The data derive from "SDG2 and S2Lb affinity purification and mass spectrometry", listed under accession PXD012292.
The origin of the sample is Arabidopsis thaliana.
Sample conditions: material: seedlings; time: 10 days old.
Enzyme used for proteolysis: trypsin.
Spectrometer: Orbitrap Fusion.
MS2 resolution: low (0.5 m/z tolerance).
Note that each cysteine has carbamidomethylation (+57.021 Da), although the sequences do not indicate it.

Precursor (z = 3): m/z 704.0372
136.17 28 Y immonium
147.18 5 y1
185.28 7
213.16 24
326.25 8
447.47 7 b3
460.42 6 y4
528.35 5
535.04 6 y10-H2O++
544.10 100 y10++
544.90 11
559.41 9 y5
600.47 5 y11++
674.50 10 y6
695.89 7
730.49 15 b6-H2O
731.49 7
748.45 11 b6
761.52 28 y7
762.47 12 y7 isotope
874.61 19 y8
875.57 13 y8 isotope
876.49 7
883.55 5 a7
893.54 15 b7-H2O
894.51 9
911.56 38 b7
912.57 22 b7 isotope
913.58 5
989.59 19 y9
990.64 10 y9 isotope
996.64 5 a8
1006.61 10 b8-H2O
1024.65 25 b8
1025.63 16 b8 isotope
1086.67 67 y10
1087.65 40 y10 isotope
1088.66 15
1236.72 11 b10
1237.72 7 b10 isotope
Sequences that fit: {"[Acetyl]-KFETLSYLPDLSDVELAK": "80%", "another sequence or form": "20%"}